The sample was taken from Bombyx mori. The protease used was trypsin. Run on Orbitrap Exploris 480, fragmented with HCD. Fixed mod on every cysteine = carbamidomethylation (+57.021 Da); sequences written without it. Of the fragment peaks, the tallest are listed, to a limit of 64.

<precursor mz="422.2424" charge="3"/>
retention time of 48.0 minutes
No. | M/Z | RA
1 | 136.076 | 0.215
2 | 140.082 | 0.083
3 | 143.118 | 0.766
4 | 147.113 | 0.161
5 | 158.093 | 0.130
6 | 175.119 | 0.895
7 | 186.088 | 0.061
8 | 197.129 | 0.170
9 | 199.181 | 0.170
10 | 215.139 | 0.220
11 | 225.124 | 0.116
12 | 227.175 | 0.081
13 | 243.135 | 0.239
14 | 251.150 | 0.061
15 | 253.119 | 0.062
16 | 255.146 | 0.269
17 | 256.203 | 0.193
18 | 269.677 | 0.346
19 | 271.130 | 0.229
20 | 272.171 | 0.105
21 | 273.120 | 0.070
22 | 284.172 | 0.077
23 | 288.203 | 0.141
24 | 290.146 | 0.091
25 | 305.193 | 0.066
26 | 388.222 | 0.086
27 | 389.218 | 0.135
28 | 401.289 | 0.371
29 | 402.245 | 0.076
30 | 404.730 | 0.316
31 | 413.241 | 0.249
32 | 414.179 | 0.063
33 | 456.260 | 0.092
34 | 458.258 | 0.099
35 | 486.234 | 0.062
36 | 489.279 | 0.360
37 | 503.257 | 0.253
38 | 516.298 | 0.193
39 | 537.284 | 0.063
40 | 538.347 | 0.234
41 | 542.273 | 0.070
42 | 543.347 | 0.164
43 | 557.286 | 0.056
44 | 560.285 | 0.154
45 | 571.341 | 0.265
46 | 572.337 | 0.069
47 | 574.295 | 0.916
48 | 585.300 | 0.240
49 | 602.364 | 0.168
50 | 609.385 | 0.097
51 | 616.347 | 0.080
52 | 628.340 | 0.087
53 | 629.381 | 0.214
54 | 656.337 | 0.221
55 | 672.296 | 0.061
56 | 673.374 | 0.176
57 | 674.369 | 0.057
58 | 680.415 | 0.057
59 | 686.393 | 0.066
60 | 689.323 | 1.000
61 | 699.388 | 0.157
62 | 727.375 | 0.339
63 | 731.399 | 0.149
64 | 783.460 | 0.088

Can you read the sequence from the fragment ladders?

In neutral form, the 3+ precursor at m/z 422.2424 has a mass of 1263.705 Da.

y series | from C-terminus | start H2O + H+ (19.018):
y1 175.119: +156.101 = R
y2 288.203: +113.084 = L/I
y3 401.289: +113.086 = L/I
y4 538.347: +137.058 = H
y5 609.385: +71.038 = A
y6 680.415: +71.030 = A
Remainder from the last y ion to MH+: 584.30 = residues left unassigned

Stepping through the b ions from the N-terminus, beginning from a proton (1.007):
b? 456.260: +455.253 = residues left unassigned
b? 585.300: +129.040 = E
b? 656.337: +71.037 = A
b? 727.375: +71.038 = A

Reading, N- to C-terminus: {455.253}EAAHLLR (unresolved stretches are given as masses). Any L could be I.

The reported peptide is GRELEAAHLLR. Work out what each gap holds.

- GREL: calculated 455.249, observed 455.253
Whole peptide: calculated 1263.705 Da, measured 1263.705.

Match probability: 0.99
Fragment annotation:
y1	175.119
y2	288.203
y3	401.289
y4	538.347
y4^2	269.677
y5	609.385
y5^2	305.193
y6	680.415
b4	456.260
b5	585.300
b6	656.337
b7	727.375
y1-NH3	158.093
a6	628.340